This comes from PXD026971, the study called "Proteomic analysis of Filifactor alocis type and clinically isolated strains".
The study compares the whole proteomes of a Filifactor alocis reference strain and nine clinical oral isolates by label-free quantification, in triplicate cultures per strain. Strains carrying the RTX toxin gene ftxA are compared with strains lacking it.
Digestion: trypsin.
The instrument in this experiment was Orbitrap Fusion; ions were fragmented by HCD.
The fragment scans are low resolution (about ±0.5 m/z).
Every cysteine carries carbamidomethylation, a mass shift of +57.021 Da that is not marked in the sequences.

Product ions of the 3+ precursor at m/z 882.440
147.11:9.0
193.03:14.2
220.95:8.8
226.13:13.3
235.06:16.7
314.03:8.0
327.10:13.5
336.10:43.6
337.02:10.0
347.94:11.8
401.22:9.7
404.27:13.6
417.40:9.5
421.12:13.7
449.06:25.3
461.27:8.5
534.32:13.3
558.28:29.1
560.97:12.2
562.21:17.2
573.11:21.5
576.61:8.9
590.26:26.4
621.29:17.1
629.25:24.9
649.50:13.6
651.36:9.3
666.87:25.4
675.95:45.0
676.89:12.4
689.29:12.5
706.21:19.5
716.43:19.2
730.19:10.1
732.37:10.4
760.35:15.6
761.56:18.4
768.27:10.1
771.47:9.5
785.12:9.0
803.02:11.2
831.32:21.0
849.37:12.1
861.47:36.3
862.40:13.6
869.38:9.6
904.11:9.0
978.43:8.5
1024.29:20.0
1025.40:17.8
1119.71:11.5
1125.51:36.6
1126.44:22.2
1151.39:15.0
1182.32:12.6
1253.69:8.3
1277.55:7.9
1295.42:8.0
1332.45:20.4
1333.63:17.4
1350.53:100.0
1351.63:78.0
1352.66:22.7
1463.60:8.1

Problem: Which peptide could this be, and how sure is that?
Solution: GYDILSAEVSM[Oxidation]IPQTYTAVEGSAVK
Match confidence: 99%

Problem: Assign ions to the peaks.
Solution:
- 1350.53: y13
- 1351.63: y13+i
- 675.95: y13(2+)
- 336.10: b3
- 1125.51: y11
- 861.47: y9
- 590.26: y6
- 449.06: b4
- 1126.44: y11+i
- 831.32: b8-18
- 1024.29: y10
- 562.21: b5
- 621.29: a6
- 760.35: y8
- 193.03: a2
- 421.12: a4
- 862.40: y9+i
- 404.27: y4
- 1182.32: b11
- 689.29: y7
- 849.37: b8 or y16(2+)
- 732.37: y14(2+)
- 147.11: y1
- 220.95: b2
- 461.27: y5
- 1253.69: y12
- 1463.60: y14
- 1295.42: b12
- 1277.55: b12-18

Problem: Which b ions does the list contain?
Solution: b2, b3, b4, b5, b11 and b12.

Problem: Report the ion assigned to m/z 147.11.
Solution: m/z 147.11: y1, the last residue (K), charge 1+.

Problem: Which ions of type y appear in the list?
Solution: y1, y4, y5, y6, y7, y8, y9, y10, y11, y12, y13 and y14.

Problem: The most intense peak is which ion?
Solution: The identity of the m/z 1350.53 peak is y13: the last 13 residues (PQTYTAVEGSAVK), charge 1+.